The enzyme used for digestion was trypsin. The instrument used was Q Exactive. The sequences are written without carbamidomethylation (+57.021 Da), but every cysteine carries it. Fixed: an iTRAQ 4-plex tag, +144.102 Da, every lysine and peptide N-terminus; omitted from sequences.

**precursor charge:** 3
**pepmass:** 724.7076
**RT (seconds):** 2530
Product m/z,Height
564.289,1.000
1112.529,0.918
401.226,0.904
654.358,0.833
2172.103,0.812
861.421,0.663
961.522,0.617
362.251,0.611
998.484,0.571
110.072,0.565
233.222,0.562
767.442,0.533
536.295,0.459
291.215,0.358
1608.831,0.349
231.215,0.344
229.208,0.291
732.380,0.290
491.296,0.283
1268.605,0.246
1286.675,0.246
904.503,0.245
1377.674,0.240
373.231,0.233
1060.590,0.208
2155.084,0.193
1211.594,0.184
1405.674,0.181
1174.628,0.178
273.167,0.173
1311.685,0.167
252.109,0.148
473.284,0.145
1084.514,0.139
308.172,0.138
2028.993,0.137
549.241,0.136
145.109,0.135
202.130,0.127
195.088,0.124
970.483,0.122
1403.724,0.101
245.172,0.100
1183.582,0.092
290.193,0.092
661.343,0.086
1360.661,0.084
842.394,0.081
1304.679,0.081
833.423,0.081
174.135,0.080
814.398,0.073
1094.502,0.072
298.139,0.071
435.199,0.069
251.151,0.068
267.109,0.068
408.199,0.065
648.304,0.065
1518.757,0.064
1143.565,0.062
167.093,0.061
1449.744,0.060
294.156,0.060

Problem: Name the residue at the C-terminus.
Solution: Lysine, symbol K.

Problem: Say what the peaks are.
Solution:
- y1+ +K, 291.215
- y2+ +A, 362.251
- y3+ +E, 491.296
- y4+ +Y, 654.358
- y5+ +L, 767.442
- y6+ +H, 904.503
- y7+ +G, 961.522
- y8+ +V, 1060.590
- y9+ +N, 1174.628
- y10+ +H, 1311.685
- y13+ +PAE, 1608.831
- b1+ +G, 202.130
- b2+ +A, 273.167
- b3+ +Q, 401.226
- b4+ +Y, 564.289
- b5+ +P, 661.343
- b6+ +A, 732.380
- b7+ +E, 861.421
- b8+ +H, 998.484
- b9+ +N, 1112.529
- b10+ +V, 1211.594
- b11+ +G, 1268.605
- b12+ +H, 1405.674
- b13+ +L, 1518.757
- y3-H2O+, 473.284
- a1+, 174.135
- a2+, 245.172
- a3+, 373.231
- a4+, 536.295
- a7+, 833.423
- a8+, 970.483
- a12+, 1377.674
- parent+, 2172.103
- internal-GH-CO, 167.093
- internal-GH, 195.088
- internal-HL, 251.151
- internal-HN, 252.109
- internal-EH, 267.109
- internal-VGH, 294.156
- internal-PAE, 298.139
- internal-GHL, 308.172
- internal-HNVG, 408.199
- internal-PAEH, 435.199
- internal-PAEHN, 549.241
- imm(H), 110.072
- intact tag, 145.109

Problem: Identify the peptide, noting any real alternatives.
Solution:
1) GAQYPAEHNVGHLYEAK, 0.99

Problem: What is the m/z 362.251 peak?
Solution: Peak at m/z 362.251, assigned y2+: the last 2 residues (AK), charge 1+.

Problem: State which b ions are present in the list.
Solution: b1, b2, b3, b4, b5, b6, b7, b8, b9, b10, b11, b12 and b13.